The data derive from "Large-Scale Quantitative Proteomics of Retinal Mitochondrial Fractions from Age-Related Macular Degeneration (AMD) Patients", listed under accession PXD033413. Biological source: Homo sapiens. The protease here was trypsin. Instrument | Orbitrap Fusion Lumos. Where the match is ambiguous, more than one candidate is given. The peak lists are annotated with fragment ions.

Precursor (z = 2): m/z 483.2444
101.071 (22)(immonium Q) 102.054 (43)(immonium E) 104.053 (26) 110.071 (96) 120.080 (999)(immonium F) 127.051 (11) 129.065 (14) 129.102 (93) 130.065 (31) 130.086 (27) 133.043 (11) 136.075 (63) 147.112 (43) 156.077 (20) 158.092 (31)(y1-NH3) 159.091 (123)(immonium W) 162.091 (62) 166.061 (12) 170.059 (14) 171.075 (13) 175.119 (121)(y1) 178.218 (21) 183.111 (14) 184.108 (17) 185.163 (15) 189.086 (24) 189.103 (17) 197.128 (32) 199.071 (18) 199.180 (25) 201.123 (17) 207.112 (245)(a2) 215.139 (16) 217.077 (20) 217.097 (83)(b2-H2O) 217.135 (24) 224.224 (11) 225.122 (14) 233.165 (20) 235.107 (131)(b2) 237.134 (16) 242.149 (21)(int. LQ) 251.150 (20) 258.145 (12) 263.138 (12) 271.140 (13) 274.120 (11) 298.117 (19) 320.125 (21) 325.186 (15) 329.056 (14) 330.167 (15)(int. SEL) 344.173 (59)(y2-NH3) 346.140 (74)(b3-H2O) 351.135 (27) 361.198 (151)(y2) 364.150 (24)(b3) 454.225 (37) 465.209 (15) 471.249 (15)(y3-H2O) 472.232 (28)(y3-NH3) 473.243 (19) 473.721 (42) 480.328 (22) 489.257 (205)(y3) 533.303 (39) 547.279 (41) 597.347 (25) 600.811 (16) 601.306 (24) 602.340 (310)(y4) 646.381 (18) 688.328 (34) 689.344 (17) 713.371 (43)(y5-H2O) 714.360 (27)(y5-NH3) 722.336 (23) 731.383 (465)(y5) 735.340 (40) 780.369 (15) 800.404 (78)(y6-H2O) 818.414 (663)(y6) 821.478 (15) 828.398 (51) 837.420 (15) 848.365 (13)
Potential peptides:
* FSELQWR (prob. 99%)
Molecular formula: C45H64N12O12
Calculated monoisotopic mass: 964.4767 Da
Explained intensity: 72%
Bonds covered: 6 of 6
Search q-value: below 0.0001
Protein: Protein O-mannosyl-transferase 1 (POMT1, Q9Y6A1)
Precursor neutral mass: 964.474 Da
Residues the ladder does not order: none